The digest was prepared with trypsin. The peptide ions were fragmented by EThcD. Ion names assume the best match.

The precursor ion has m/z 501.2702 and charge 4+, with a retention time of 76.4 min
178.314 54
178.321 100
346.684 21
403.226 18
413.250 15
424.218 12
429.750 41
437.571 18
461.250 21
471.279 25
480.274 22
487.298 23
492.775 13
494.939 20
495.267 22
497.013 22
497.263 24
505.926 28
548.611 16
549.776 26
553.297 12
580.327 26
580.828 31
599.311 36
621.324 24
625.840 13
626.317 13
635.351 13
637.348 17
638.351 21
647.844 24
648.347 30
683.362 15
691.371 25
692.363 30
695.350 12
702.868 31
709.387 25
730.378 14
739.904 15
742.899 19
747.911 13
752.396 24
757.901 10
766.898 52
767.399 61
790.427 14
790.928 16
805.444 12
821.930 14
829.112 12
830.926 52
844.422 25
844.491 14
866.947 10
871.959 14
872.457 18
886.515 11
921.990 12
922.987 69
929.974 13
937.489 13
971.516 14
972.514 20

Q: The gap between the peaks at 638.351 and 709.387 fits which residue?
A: The two peaks differ by 71.036; this matches alanine (A), residue mass 71.037.

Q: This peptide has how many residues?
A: It has 17 residues.

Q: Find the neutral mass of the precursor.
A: Computed: 2001.052 Da. Method: (m/z − 1.00728) × 4.

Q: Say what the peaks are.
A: y4 at 487.30; y9++ at 549.78; y10++ at 599.31; y11+++ at 437.57; y12++ at 691.37; y12+++ at 461.25; y13++ at 747.91; y16++ at 937.49; z4 at 471.28; z6 at 730.38; z7 at 844.42; z11++ at 647.84; z12++ at 683.36; z13++ at 739.90; z14++ at 790.43; z15++ at 871.96; b5 at 621.32; b6 at 692.36; b6++ at 346.68; b7 at 805.44; b7++ at 403.23; b13+++ at 505.93; b14+++ at 548.61; c3 at 424.22; c5 at 638.35; c6 at 709.39; c10++ at 580.33; c11++ at 637.35; c12++ at 702.87; c13++ at 766.90; c14++ at 830.93; c16++ at 922.99; precursor-NH3++++ at 497.01; precursor-NH3++++ M+1 at 497.26; c10++ M+1 at 580.83; z11++ M+1 at 648.35; c13++ M+1 at 767.40; z14++ M+1 at 790.93; z15++ M+1 at 872.46

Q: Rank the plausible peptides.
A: {"KDYTIALVTHNMQQAIR": "99%"}

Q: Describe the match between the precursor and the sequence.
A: Since the calculated m/z is 501.2689, the error works out to +2.6 ppm.

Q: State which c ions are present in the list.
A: c3, c5, c6, c10, c11, c12, c13, c14 and c16.

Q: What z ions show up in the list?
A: z4, z6, z7, z11, z12, z13, z14 and z15.

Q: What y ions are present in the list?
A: y4, y9, y10, y11, y12, y13 and y16.